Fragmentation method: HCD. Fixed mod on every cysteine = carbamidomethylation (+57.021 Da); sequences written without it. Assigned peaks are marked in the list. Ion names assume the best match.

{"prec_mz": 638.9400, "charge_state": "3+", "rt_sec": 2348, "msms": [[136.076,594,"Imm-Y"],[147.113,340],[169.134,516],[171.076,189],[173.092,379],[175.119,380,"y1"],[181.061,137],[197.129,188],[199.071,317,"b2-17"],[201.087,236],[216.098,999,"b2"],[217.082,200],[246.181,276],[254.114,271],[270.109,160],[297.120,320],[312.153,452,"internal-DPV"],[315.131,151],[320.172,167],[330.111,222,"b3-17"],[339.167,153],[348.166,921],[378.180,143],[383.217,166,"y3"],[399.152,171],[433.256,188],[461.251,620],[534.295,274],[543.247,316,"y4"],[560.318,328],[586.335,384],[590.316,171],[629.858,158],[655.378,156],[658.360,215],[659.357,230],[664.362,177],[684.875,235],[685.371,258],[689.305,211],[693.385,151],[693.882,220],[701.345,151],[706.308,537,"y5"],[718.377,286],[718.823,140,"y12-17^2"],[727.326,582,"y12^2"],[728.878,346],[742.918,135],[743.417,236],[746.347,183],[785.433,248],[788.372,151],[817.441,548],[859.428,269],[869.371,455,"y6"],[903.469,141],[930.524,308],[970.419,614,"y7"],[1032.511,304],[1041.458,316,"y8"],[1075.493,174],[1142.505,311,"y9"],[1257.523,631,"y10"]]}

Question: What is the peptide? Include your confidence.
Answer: TNMDPVDTATYYCAHR, probability 99%

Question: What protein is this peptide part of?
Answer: Immunoglobulin heavy variable 2-5 (IGHV2-5, P01817), residues 104 to 119.

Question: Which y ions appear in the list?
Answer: y1, y3, y4, y5, y6, y7, y8, y9, y10 and y12.